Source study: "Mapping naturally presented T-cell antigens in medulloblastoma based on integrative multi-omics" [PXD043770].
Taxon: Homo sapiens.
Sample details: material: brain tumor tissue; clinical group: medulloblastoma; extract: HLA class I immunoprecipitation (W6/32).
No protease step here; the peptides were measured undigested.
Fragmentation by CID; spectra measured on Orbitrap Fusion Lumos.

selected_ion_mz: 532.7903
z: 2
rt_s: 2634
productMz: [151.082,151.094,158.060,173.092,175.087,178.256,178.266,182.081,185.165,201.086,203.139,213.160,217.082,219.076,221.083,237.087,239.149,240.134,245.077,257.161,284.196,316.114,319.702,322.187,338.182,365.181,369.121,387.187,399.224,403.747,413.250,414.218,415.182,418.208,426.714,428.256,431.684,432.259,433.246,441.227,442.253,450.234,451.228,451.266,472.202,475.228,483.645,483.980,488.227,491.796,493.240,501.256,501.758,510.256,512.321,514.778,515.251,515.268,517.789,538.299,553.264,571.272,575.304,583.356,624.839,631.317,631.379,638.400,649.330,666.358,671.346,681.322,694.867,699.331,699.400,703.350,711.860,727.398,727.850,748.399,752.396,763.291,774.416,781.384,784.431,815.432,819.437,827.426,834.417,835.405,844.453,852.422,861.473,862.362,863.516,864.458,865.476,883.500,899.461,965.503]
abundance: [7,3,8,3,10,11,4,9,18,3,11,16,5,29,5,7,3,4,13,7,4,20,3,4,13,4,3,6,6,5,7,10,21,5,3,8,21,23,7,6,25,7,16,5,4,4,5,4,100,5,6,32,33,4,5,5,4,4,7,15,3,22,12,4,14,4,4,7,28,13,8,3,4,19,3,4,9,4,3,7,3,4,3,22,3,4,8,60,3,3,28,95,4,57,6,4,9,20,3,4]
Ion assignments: 182.081 is y1, 338.182 is y2, 451.266 is y3, 538.299 is y4, 666.358 is y5, 781.384 is y6, 852.422 is y7, 426.714 is y7++, 965.503 is y8, 213.160 is b2, 284.196 is b3, 399.224 is b4, 727.398 is b7, 883.500 is b8, 442.253 is b8++, 649.330 is y5-NH3, 834.417 is y7-H2O, 510.256 is b5-NH3, 433.246 is b8-H2O++, 185.165 is a2, 699.400 is a7
Best match: VLADQSLRY
Match confidence: 99%
Precursor mass error: -0.2 ppm | Matched intensity: 27% | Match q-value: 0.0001 | Source protein: Myosin phosphatase Rho-interacting protein (MPRIP, Q6WCQ1) | Protein positions: 409-417 | Taxon: Homo sapiens